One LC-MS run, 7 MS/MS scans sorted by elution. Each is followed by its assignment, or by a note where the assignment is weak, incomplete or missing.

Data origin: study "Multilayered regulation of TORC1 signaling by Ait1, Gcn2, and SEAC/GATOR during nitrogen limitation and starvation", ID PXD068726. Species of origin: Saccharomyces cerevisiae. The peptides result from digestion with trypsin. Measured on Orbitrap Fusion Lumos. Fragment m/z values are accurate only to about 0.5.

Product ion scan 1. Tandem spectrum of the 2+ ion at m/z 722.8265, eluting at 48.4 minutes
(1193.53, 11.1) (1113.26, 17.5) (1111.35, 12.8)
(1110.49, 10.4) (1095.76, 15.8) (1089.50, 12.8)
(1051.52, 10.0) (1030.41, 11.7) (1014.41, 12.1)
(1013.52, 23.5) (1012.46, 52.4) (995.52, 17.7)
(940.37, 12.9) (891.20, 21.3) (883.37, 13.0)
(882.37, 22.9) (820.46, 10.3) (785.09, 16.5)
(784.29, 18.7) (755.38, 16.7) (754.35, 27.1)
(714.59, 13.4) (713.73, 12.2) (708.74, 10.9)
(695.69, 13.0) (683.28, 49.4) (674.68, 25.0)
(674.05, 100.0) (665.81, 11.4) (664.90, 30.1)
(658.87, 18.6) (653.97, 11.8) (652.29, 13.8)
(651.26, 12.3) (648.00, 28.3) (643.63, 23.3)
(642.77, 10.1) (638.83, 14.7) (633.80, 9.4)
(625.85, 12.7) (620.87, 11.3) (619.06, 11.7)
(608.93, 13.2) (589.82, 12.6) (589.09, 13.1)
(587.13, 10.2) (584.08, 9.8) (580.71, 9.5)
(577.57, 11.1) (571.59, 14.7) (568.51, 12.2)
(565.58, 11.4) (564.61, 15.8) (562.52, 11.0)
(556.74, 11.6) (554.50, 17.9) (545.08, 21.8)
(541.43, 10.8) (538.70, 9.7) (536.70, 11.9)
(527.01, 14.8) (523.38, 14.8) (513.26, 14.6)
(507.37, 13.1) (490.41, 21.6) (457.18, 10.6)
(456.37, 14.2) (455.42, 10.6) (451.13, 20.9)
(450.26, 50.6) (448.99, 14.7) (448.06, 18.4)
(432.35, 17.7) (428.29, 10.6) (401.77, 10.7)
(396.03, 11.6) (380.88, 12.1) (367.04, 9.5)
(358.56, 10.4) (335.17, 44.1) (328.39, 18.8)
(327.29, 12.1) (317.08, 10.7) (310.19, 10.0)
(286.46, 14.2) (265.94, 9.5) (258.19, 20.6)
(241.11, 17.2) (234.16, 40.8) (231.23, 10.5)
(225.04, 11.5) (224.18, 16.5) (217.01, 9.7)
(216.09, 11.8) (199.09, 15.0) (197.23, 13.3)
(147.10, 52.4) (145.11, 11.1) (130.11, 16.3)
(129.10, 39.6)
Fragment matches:
147.10 y1
234.16 y2
335.17 y3
450.26 y4
820.46 y7
258.19 b2
754.35 b6
882.37 b7
995.52 b8
1110.49 b9
129.10 y1-H2O
1089.50 y10-H3PO4
241.11 b2-NH3
327.29 b3-H3PO4
784.29 b7-H3PO4
1012.46 b9-H3PO4
1193.53 b10-H2O
674.05 prec-H3PO4++
451.13 y4 isotope
755.38 b6 isotope
883.37 b7 isotope
1013.52 b9-H3PO4 isotope
Ranking:
- TRS[Phospho]EAEQIDTSK [70%]
- T[Phospho]RSEAEQIDTSK [25%]
Positional isomers that this scan does not fully resolve.

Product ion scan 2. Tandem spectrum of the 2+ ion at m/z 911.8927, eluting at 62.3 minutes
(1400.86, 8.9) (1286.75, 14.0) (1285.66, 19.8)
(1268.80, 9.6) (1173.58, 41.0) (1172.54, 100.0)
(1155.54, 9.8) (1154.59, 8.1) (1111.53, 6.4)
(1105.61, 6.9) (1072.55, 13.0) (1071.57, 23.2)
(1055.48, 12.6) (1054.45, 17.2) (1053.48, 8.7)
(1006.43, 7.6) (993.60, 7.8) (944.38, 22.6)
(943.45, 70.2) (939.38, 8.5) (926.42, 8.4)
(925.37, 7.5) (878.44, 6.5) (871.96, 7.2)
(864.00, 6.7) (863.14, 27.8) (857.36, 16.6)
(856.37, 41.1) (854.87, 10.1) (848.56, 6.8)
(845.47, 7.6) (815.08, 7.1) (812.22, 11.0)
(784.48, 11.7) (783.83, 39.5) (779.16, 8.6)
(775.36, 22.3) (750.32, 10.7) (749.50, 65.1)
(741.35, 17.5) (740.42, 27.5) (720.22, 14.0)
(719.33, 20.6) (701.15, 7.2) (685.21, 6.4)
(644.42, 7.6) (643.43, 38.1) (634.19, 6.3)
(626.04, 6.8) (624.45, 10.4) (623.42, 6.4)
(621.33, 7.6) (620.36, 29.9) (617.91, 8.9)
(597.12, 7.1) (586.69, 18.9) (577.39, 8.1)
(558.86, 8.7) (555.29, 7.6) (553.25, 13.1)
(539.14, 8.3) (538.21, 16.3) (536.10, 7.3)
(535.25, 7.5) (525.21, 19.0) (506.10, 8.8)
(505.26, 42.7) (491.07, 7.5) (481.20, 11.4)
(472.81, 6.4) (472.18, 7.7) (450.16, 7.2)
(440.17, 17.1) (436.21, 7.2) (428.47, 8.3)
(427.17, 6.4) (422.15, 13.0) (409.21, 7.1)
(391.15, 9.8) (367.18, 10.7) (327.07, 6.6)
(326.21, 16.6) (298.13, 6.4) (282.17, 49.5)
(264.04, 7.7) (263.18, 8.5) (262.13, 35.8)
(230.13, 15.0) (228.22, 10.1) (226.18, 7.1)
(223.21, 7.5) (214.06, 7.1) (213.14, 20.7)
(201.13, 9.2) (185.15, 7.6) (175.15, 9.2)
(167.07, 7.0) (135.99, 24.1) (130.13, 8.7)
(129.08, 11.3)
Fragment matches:
175.15 y1
262.13 y2
391.15 y3
505.26 y4
620.36 y5
719.33 y6
856.37 y7
943.45 y8
472.18 y8++
1071.57 y9
1172.54 y10
586.69 y10++
1285.66 y11
643.43 y11++
749.50 y13++
326.21 b3
538.21 b5
925.37 y8-H2O
926.42 y8-NH3
1053.48 y9-H2O
1054.45 y9-NH3
1155.54 y10-NH3
783.83 y14-H3PO4++
228.22 b3-H3PO4
440.17 b5-H3PO4
553.25 b6-H3PO4
1006.43 b10-H3PO4
1105.61 b11-H3PO4
298.13 a3
623.42 a6
939.38 a9
863.14 prec-H3PO4++
506.10 y4 isotope
621.33 y5 isotope
857.36 y7 isotope
944.38 y8 isotope
1055.48 y9-NH3 isotope
1072.55 y9 isotope
1173.58 y10 isotope
1286.75 y11 isotope
Ranking:
- TGS[Phospho]PDITQSHVDNESR [98%]
Chemical formula: C69H112N23O33P
Monoisotopic mass: 1821.7531 Da
Intensity explained: 59%

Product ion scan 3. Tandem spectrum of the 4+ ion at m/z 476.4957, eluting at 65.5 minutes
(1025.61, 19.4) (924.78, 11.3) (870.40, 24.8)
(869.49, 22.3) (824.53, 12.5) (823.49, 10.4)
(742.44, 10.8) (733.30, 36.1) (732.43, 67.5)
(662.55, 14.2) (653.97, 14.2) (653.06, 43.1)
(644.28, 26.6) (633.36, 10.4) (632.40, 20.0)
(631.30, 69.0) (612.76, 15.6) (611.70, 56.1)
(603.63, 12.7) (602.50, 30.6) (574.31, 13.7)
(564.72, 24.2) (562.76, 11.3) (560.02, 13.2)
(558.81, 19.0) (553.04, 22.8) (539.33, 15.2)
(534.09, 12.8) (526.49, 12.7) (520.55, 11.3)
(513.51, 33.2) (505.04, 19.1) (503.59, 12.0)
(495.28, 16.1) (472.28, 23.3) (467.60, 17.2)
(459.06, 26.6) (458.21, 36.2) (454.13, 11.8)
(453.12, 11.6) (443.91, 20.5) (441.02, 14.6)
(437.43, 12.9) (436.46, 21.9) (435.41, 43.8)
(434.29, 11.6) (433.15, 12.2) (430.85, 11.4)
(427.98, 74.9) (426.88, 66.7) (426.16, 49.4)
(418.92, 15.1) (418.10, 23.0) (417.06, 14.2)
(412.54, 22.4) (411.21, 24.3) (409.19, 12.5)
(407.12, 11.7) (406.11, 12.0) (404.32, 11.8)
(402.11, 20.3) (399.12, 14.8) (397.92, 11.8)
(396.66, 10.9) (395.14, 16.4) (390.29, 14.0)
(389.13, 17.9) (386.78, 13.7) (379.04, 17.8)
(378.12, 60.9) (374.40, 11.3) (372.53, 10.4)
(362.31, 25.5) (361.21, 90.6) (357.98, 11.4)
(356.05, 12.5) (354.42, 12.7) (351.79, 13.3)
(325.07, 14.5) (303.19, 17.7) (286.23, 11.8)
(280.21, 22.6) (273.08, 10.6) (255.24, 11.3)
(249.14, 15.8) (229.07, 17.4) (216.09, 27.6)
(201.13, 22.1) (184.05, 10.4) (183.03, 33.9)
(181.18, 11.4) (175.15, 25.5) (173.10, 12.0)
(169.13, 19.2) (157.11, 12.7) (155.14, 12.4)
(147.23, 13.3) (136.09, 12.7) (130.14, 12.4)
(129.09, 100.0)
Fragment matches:
175.15 y1
303.19 y2
574.31 y5
631.30 y6
732.43 y7
869.49 y8
435.41 y8++
1025.61 y10
513.51 y10++
562.76 y11++
611.70 y12++
229.07 b2
653.06 y13-H3PO4++
201.13 a2
632.40 y6 isotope
733.30 y7 isotope
Ranking:
- LDGSKT[Phospho]PVGVHTGSALQR [75%]
- LDGS[Phospho]KTPVGVHTGSALQR [20%]
Positional isomers that this scan does not fully resolve.

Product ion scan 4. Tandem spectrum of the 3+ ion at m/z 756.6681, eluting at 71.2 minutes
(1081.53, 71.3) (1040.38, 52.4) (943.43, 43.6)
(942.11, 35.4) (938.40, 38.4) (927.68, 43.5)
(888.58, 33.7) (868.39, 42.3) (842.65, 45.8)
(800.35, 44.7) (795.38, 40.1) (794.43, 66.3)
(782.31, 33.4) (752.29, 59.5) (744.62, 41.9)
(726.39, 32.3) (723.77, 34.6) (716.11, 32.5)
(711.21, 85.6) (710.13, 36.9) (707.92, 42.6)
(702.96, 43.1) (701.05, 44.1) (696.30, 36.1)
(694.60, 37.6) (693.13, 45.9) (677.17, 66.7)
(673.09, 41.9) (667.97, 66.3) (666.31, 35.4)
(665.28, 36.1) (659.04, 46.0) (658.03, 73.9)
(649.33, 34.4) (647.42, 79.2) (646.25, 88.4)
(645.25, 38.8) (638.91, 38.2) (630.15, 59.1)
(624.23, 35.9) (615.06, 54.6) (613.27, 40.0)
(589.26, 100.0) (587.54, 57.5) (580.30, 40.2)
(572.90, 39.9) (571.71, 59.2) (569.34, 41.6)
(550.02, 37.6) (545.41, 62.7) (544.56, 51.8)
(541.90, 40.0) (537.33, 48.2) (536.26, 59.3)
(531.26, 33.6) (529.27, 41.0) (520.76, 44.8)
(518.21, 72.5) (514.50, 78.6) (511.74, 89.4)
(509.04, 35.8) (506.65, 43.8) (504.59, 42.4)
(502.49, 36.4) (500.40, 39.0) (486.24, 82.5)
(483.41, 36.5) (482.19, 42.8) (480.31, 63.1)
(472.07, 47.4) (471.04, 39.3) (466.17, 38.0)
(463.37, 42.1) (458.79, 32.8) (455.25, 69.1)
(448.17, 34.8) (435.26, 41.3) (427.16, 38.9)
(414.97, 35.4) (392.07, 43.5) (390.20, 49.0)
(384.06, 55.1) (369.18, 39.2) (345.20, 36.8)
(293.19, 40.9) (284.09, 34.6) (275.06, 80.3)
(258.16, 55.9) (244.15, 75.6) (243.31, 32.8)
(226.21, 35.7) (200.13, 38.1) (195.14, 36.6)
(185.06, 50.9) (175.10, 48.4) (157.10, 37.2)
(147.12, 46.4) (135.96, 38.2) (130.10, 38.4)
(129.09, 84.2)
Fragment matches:
147.12 y1
275.06 y2
390.20 y3
518.21 y4
589.26 y5
752.29 y6
1081.53 y9
244.15 b2
711.21 b6
1040.38 b9
520.76 b9++
427.16 b4-H3PO4
613.27 b6-H3PO4
129.09 a1 or y1-H2O
135.96 Imm-Y
Ranking:
- RSNS[Phospho]SVTNNFSNQYAQDQK [50%]
- RS[Phospho]NSSVTNNFSNQYAQDQK [30%]
- RSNSS[Phospho]VTNNFSNQYAQDQK [20%]
Positional isomers that this scan does not fully resolve.

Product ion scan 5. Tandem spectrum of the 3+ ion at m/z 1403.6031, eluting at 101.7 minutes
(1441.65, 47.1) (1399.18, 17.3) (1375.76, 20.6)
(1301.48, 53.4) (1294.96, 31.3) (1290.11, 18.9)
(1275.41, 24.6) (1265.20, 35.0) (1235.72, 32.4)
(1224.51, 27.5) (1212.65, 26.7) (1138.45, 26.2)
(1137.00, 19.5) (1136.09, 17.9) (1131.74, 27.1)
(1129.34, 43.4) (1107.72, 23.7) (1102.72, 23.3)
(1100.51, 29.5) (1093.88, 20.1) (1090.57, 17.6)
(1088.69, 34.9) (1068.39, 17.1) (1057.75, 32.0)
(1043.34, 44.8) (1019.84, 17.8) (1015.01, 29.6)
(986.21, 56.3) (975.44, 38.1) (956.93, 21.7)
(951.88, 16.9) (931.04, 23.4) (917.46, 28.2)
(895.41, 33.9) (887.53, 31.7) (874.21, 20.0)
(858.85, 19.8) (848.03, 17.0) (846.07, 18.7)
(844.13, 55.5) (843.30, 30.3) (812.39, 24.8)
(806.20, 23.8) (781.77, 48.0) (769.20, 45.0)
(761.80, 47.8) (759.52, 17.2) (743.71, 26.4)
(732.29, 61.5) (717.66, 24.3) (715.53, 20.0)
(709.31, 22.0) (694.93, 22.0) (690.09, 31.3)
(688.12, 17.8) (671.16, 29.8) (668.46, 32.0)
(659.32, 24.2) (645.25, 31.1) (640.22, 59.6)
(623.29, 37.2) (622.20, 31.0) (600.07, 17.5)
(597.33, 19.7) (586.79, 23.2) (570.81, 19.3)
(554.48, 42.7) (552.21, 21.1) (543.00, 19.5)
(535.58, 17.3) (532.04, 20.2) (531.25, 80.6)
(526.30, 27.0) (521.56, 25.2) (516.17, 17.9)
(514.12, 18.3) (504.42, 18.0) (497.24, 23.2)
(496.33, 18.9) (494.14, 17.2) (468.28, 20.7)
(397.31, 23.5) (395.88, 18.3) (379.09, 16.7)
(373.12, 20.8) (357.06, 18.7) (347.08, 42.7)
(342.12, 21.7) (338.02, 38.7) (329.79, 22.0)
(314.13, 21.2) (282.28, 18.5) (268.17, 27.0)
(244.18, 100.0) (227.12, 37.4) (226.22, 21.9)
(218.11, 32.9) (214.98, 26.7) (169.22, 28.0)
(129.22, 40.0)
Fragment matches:
218.11 y2
347.08 y3
531.25 y5
645.25 y6
732.29 y7
975.44 y9
1301.48 y12
244.18 b2
373.12 b3
640.22 b6
769.20 b7
1441.65 y14-H3PO4
552.21 b5-NH3
622.20 b6-H2O
Ranking:
- ENEPVAEVADENKMPEDTTDVEQVAS[Phospho]PNDNESNPSEAK [80%]
- ENEPVAEVADENKMPEDT[Phospho]TDVEQVASPNDNESNPSEAK [5%]
Positional isomers that this scan does not fully resolve.

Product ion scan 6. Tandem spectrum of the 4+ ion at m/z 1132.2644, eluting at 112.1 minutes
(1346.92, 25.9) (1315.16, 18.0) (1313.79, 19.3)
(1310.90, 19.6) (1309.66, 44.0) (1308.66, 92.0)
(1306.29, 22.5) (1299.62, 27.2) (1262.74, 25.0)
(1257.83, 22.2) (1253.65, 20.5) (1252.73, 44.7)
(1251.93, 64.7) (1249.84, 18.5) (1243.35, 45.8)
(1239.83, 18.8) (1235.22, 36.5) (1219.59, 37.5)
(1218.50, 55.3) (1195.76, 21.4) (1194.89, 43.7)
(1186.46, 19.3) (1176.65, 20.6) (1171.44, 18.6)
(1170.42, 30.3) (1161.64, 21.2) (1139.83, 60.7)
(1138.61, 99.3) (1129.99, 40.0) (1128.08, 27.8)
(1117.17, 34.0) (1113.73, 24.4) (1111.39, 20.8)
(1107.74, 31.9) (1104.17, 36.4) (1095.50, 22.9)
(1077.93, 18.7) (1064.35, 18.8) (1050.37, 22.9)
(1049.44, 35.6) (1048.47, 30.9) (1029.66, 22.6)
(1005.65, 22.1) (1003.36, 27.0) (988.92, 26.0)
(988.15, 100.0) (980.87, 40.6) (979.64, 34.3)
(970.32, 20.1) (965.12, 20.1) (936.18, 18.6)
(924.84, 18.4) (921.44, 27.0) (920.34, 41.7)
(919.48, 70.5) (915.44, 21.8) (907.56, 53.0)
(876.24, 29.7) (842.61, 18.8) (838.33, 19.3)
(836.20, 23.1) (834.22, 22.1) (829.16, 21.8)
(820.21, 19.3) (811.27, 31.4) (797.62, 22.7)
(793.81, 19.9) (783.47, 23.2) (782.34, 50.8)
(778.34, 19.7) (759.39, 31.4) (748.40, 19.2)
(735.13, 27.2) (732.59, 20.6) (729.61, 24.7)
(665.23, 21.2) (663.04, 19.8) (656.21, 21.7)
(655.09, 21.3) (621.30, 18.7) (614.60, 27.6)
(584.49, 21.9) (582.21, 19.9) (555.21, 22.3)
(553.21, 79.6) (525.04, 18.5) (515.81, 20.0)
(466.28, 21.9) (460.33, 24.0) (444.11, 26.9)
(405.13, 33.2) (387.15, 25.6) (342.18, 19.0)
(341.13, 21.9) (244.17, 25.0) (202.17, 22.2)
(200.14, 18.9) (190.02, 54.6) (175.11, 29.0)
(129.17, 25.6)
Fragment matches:
175.11 y1
466.28 y3
553.21 y4
782.34 y6
460.33 y7++
1048.47 y8
1161.64 y9
1218.50 y10
988.15 y16++
1194.89 y20++
1251.93 y21++
190.02 b1
405.13 b3
1095.50 b9
387.15 b3-H2O
444.11 b4-H2O
793.81 b15-H3PO4++
907.56 b17-H3PO4++
919.48 y7 or y15++
1107.74 prec-H3PO4++++
1128.08 prec-H2O++++
783.47 y6 isotope
1219.59 y10 isotope
Ranking:
- [Acetyl]-M[Oxidation]NTGIS[Phospho]PKQDDASNSNLLNIGQDHSLQYQGLEHNDSQYR [80%]
- [Acetyl]-M[Oxidation]NT[Phospho]GISPKQDDASNSNLLNIGQDHSLQYQGLEHNDSQYR [20%]
Positional isomers that this scan does not fully resolve.

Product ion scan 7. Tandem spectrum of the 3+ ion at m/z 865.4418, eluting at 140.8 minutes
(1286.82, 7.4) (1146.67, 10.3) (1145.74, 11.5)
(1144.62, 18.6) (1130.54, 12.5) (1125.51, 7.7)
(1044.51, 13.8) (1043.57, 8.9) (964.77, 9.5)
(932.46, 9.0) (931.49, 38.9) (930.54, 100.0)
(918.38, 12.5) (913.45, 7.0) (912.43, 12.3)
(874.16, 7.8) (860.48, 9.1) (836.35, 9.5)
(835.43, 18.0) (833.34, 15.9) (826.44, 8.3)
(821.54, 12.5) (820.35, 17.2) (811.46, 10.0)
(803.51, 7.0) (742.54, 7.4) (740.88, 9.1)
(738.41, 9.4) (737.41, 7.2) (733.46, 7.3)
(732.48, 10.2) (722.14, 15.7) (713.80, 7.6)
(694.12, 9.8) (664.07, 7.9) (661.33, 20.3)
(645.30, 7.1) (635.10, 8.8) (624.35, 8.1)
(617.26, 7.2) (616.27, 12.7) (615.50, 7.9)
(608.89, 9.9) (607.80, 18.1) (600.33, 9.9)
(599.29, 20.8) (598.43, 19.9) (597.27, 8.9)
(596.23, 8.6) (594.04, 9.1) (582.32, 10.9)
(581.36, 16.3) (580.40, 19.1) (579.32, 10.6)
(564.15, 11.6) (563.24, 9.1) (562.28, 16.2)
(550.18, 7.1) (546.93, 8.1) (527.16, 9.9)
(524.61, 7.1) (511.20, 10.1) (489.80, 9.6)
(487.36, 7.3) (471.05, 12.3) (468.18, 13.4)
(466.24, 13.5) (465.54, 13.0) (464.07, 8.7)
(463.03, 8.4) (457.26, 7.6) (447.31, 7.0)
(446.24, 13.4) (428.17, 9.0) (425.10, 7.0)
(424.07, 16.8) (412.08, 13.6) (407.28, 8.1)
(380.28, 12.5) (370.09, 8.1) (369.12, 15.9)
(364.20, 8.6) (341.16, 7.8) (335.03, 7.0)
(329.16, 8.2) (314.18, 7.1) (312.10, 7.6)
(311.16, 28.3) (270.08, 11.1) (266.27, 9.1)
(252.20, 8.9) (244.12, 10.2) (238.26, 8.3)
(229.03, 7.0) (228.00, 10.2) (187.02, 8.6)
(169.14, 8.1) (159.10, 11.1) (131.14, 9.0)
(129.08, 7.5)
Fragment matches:
335.03 y3
562.28 y5
661.33 y6
732.48 y7
930.54 y9
1043.57 y10
1144.62 y11
159.10 b2
616.27 b7
1130.54 b22++
129.08 y1-H2O
446.24 y4-NH3
527.16 b6-H2O
1125.51 b12-H3PO4
918.38 b19-H3PO4++
131.14 a2
833.34 y8 or b16++
931.49 y9 isotope
1145.74 y11 isotope
Ranking:
- SASNQGAPFS[Phospho]PVNITLPTAVVQTSK [98%]
Chemical formula: C110H181N30O40P
Monoisotopic mass: 2593.2789 Da
Intensity explained: 29%
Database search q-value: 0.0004